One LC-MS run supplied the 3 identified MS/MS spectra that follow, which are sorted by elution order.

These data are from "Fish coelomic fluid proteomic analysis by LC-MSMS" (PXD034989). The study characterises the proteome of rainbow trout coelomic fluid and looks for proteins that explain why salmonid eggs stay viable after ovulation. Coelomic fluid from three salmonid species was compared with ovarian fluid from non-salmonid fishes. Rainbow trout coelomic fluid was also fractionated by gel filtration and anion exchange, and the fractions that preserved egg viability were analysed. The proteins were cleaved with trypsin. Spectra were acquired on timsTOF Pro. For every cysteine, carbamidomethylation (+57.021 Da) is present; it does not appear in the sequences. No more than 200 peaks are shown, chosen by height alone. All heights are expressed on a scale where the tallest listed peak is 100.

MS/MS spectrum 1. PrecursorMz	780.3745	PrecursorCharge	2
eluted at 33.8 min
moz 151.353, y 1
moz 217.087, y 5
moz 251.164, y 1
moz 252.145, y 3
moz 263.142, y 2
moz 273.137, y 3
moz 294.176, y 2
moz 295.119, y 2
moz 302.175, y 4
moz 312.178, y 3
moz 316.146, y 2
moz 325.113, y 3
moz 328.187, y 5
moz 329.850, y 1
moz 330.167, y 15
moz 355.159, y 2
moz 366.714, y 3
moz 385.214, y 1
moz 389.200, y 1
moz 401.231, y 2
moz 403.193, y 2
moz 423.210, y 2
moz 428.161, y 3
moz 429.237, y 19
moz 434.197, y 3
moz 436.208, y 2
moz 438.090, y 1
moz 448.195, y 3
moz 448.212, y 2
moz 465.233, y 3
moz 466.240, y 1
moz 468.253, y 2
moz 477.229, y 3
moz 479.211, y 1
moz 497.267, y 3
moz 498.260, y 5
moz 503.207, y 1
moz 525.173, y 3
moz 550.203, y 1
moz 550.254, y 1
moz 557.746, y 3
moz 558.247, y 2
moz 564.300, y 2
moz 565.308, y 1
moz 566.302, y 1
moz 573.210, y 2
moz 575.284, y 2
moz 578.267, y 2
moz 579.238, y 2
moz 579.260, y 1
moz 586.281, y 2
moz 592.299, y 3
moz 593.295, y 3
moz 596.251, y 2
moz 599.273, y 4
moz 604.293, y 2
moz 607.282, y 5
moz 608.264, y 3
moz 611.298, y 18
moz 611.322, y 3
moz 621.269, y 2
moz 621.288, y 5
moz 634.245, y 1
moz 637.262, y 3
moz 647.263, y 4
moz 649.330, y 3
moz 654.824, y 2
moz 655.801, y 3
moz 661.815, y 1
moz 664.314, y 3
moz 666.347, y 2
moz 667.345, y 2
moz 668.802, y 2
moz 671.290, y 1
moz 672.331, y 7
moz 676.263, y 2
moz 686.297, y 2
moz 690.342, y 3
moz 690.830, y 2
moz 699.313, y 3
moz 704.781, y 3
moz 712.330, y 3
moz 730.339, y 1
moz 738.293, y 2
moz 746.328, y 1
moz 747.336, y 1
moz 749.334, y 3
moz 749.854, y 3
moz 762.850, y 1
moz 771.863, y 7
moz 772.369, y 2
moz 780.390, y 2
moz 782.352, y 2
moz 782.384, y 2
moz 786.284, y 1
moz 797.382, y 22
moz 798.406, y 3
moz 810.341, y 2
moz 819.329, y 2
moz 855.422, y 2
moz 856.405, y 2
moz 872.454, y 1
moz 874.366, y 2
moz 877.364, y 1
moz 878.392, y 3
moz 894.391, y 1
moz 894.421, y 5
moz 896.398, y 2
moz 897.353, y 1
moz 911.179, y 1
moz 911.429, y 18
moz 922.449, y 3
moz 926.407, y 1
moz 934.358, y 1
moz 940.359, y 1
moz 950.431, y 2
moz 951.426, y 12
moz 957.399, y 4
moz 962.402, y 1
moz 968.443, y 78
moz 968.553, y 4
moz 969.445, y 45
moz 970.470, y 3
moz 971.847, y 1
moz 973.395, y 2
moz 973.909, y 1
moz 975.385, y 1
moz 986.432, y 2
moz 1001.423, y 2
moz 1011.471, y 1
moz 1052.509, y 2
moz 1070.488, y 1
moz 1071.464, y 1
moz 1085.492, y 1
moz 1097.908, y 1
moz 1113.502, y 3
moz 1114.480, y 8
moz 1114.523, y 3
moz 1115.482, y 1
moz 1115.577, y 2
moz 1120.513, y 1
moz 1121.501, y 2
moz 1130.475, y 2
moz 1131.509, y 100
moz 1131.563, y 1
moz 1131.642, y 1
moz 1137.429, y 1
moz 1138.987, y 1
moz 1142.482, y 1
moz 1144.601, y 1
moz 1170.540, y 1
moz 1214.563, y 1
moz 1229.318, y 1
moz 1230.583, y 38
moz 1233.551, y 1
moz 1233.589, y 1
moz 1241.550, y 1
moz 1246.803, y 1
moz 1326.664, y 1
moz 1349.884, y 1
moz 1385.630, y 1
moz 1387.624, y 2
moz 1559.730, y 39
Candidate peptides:
* TDIVYGNWNGQHR [confident, 99%]
Share of listed intensity explained: 65% | Precursor neutral mass: 1558.734 Da
Peak identities: 1131.509 is y9, 968.443 is y8, 969.445 is y8 13C, 1559.730 is prec, 1230.583 is y10, 797.382 is y6, 429.237 is b4, 911.429 is y7, 611.298 is y5, 330.167 is b3, 951.426 is y8-NH3, 1114.480 is y9-NH3, 672.331 is y11 2+, 771.863 is prec-NH3 2+, 607.282 is y10-NH3 2+, 328.187 is int DIV, 302.175 is a3, 312.178 is y2, 497.267 is y4, 649.330 is b6, 592.299 is b5, 557.746 is y9-NH3 2+, 423.210 is y3-NH3, 564.300 is a5, 772.369 is prec-NH3 2+ 13C, 263.142 is int VY, 558.247 is y9-NH3 2+ 13C, 1385.630 is b12, 1120.513 is b10, 565.308 is a5 13C, 894.391 is y7-NH3, 746.328 is b7-NH3, 1115.482 is y9-NH3 13C

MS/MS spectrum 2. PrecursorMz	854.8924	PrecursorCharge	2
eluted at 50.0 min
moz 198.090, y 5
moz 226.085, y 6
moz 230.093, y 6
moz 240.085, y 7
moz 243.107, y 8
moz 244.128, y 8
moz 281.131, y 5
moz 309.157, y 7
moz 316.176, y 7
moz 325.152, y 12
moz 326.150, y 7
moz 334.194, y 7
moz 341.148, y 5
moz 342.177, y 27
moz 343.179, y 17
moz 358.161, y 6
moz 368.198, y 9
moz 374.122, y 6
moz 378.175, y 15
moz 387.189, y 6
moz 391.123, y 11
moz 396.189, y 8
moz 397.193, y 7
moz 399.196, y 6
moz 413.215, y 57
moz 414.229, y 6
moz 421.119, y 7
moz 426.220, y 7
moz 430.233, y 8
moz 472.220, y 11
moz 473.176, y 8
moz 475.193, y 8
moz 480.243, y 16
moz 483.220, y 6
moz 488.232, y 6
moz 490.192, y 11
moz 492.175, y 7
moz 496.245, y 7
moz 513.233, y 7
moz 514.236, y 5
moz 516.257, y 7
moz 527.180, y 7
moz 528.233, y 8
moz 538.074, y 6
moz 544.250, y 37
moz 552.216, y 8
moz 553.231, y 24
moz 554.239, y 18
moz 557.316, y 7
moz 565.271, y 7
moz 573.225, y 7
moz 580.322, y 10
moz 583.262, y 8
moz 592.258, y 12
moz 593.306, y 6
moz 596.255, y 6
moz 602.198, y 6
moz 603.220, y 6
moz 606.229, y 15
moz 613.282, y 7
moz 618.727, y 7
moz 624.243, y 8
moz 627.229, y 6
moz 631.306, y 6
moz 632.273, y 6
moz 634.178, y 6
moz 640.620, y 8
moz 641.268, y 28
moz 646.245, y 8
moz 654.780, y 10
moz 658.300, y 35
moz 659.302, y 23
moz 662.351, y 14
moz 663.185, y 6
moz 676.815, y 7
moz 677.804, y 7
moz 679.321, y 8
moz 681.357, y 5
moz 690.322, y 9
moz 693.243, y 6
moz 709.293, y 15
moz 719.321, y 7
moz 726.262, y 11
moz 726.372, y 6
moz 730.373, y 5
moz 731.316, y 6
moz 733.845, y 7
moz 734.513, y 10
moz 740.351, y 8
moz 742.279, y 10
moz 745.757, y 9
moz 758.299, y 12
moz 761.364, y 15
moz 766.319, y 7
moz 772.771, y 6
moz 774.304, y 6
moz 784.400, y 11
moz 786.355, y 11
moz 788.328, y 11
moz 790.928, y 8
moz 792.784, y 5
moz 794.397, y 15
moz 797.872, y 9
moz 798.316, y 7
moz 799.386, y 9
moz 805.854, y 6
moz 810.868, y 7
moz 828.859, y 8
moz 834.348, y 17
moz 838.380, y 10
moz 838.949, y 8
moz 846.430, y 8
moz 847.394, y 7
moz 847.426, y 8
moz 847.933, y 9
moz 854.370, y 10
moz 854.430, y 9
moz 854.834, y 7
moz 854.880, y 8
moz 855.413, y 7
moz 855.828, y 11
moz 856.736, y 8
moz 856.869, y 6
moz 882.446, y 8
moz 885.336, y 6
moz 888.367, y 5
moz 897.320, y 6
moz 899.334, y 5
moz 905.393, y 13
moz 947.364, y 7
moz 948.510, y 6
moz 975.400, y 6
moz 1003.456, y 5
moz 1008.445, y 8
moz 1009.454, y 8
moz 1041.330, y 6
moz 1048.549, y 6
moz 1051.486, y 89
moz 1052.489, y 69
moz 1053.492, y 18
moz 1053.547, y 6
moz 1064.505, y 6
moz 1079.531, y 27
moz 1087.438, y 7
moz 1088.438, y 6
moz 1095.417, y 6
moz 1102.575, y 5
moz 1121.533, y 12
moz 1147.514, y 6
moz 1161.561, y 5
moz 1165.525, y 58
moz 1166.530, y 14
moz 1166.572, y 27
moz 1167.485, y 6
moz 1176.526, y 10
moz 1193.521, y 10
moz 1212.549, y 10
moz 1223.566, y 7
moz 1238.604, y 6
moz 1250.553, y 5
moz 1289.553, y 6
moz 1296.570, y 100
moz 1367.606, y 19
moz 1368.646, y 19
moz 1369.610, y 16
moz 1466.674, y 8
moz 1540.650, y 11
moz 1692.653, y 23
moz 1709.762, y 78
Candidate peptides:
* NQVAMNPCNTVFDAK [confident, 99%]
Share of listed intensity explained: 36% | Precursor neutral mass: 1707.770 Da
Peak identities: 1296.570 is y11, 1051.486 is y9, 1052.489 is y9 13C, 1165.525 is y10, 413.215 is b4, 544.250 is b5, 658.300 is b6, 641.268 is b6-NH3, 342.177 is b3, 659.302 is b6 13C, 1367.606 is y12, 1053.492 is y9 13C2, 480.243 is y4, 794.397 is y7, 662.351 is y6-H2O, 1166.530 is y10 13C, 325.152 is b3-NH3, 797.872 is y14 2+, 243.107 is b2, 583.262 is y10 2+, 396.189 is b4-NH3, 475.193 is int CNTV, 1466.674 is y13, 516.257 is a5, 719.321 is int PCNTVF, 733.845 is y13 2+, 1147.514 is y10-H2O, 226.085 is b2-NH3

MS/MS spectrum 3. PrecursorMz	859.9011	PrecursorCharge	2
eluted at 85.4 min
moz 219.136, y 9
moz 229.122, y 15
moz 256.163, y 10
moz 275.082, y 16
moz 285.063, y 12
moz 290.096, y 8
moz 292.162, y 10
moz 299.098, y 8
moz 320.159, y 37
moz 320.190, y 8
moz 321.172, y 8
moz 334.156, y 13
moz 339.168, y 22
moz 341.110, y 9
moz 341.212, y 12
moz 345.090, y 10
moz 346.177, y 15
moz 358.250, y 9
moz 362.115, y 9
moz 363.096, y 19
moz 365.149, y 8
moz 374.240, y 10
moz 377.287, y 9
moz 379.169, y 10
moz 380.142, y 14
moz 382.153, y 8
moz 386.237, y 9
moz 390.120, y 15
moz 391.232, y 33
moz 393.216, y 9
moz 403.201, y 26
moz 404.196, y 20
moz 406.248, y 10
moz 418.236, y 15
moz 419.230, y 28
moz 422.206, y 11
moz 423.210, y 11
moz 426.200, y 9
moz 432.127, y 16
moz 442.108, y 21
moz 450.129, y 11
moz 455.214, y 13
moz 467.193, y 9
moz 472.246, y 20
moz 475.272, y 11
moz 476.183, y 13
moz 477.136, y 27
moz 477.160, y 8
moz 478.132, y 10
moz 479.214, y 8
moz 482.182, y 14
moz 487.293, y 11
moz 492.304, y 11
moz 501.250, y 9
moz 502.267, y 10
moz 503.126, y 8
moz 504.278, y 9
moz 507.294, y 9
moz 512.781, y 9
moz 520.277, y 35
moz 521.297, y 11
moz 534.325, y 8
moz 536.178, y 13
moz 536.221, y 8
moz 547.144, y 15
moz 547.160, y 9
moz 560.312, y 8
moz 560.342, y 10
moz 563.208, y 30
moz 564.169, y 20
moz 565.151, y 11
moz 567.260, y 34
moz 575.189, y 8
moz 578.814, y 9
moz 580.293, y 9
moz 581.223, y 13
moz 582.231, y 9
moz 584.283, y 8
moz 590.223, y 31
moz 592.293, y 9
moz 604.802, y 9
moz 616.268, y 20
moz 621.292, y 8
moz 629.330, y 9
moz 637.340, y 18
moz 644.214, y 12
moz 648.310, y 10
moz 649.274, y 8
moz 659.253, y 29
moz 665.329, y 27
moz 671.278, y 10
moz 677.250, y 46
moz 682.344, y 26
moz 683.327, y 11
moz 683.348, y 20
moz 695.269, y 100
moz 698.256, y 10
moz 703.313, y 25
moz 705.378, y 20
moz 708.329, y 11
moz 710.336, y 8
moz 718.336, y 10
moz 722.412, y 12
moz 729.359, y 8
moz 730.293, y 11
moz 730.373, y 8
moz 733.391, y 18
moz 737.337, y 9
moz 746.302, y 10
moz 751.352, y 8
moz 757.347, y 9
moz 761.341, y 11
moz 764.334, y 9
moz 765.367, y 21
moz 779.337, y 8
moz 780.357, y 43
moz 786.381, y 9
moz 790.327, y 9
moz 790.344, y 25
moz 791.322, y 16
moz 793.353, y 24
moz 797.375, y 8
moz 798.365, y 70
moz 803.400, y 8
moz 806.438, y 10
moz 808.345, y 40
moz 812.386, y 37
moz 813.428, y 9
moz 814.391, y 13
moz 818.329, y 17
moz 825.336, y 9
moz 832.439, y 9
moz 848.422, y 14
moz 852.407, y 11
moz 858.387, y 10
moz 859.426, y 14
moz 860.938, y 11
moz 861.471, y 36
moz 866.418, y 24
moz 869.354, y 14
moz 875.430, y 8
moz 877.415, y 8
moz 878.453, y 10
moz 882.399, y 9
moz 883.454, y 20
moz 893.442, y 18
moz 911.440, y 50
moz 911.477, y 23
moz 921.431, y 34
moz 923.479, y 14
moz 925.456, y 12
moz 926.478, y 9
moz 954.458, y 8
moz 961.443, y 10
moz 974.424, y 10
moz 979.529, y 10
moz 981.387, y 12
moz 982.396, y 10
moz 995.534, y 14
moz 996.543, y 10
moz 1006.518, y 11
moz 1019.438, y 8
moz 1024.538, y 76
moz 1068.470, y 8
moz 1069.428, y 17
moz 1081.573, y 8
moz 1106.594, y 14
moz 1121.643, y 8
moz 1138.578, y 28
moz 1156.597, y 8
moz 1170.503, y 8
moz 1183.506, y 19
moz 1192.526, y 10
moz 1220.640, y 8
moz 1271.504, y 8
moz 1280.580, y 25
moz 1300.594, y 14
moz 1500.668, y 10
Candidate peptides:
* VGYVTYDLLNCSDSI [confident, 99%]
Share of listed intensity explained: 38% | Precursor neutral mass: 1717.788 Da
Peak identities: 695.269 is y6, 1024.538 is b9, 798.365 is b7, 911.440 is b8, 677.250 is y6-H2O, 780.357 is b7-H2O, 808.345 is y7, 320.159 is b3, 520.277 is b5, 921.431 is y8, 391.232 is a4, 563.208 is y5-H2O, 1138.578 is b10, 419.230 is b4, 477.136 is int NCSD, 665.329 is b6-H2O, 1280.580 is b11-H2O, 790.344 is y7-H2O, 883.454 is a8, 363.096 is int CSD, 893.442 is b8-H2O, 791.322 is y7-NH3, 275.082 is int NC, 1300.594 is y11, 380.142 is int TYD, 581.223 is y5, 334.156 is y3, 683.327 is b6, 450.129 is int CSDS, 1006.518 is b9-H2O, 1500.668 is b13, 292.162 is a3, 502.267 is b5-H2O, 996.543 is a9, 362.115 is int NCS, 582.231 is y5 13C, 501.250 is int LLNC, 219.136 is y2, 290.096 is int SDS, 479.214 is int VTYD, 1019.438 is y9-NH3